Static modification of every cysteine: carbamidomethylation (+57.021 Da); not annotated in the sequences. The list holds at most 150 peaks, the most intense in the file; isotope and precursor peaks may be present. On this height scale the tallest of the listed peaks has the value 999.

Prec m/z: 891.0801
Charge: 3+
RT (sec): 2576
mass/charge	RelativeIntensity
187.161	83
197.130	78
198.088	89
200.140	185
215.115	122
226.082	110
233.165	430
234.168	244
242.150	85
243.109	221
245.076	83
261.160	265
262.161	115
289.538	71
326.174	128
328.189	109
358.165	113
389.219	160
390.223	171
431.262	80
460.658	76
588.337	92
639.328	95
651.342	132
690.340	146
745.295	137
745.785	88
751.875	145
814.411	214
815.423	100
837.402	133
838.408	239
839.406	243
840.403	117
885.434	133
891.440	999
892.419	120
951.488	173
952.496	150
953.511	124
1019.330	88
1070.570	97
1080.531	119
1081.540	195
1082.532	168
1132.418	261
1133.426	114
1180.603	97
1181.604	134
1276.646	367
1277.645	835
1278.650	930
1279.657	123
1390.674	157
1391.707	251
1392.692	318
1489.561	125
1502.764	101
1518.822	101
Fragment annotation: 431.262 -> y4, 651.342 -> y6 +GY, 326.174 -> y6++, 814.411 -> y7 +Y, 885.434 -> y8 +A, 1019.330 -> b8, 1132.418 -> b9 +I, 1489.561 -> b12 +IED, 745.295 -> b12++, 1133.426 -> b9 M+1
Potential peptides:
#1 SDIMHCCDIIEDIAIAYGYGNIK: 0.90
PTMs: only the fixed ones
Mass error: +2.1 ppm
Order not fixed by the main ion series: S1-D8, I10-D12, I13-I15, G18-Y19, G20-K23

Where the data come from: Sample details: organism: Plasmodium falciparum; strain: NF54; extract: streptavidin pull-down of biotinylated proteins; method: nanoLC-MS/MS Orbitrap Exploris 480 DDA positive mode. Protease used: trypsin. Fragmentation method: HCD.